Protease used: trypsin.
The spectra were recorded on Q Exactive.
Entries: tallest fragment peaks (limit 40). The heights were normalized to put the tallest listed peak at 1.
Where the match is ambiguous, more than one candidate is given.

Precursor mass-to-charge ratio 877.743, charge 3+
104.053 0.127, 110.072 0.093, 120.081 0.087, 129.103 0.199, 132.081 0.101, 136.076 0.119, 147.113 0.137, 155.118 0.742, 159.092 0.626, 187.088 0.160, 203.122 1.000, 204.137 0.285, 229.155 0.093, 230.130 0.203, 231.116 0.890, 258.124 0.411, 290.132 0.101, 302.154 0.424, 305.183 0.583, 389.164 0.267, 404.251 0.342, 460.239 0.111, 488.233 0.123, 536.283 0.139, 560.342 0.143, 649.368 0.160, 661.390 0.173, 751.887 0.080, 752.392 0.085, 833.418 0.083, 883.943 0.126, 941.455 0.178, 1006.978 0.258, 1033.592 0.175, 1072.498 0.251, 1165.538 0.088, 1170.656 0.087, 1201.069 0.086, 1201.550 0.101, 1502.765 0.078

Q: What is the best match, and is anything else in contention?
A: VMAWMMDTYSMNHGTTITGVVTGK (prob. 0.99)

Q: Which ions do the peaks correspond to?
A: 203.122: a2 | 231.116: b2 | 159.092: Imm-W | 305.183: y3 | 302.154: b3 | 258.124: internal AW | 404.251: y4 | 204.137: y2 | 389.164: internal MAW | 1006.978: y19++ | 1072.498: y20++ | 230.130: internal AW-CO | 129.103: y1-H2O | 941.455: y18++ | 1033.592: y11 | 661.390: y7 | 560.342: y6 | 147.113: y1 | 104.053: Imm-M | 883.943: y17++ | 488.233: b4 | 136.076: Imm-Y | 460.239: a4 | 110.072: Imm-H | 1165.538: y21++ | 1170.656: y12 | 752.392: y15++ 13C | 833.418: y16++ | 751.887: y15++ | 1502.765: y15